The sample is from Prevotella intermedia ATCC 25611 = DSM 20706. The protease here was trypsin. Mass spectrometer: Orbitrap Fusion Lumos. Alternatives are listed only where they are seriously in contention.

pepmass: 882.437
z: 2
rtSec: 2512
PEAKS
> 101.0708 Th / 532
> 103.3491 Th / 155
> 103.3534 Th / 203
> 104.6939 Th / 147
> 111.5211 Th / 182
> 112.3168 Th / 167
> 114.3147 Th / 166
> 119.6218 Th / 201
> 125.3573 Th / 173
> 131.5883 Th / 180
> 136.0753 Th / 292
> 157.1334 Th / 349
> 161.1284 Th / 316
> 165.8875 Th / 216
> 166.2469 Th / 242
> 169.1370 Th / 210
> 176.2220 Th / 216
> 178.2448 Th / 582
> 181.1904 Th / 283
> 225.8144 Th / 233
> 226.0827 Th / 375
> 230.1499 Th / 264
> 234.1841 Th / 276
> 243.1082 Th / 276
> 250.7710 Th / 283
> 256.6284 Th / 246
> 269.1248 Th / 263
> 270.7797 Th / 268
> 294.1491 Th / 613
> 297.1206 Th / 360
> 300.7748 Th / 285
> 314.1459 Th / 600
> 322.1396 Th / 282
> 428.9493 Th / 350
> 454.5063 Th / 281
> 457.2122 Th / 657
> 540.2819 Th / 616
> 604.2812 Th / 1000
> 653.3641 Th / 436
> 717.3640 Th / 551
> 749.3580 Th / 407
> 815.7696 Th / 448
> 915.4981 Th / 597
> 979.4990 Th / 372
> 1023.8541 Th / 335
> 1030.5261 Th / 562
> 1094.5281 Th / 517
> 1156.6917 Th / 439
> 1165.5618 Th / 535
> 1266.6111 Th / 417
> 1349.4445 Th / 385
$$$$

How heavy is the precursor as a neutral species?
By the relation M = (m/z − 1.00728) × 2, M is 1762.859 Da.

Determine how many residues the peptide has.
Number of residues: 15.

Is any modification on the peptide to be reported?
Yes, the peptide carries oxidation on M14.

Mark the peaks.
{"y4": 604.2812, "y3": 457.2122, "y4-CH4SO": 540.2819, "y2": 294.1491, "int(AQN)": 314.1459, "y7-CH4SO": 915.4981, "y8-CH4SO": 1030.5261, "y5": 717.3640, "y9": 1165.5618, "immonium Q": 101.0708, "y8": 1094.5281, "y5-CH4SO": 653.3641, "y10": 1266.6111, "y7": 979.4990, "a2": 157.1334, "immonium Y": 136.0753, "y2-CH4SO": 230.1499}

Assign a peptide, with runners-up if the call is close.
IAQNATADYVLFYM[Oxidation]K, almost certain, 99%

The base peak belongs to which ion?
What appears at m/z 604.2812 is y4, namely the last 4 residues (FYMK), charge 1+.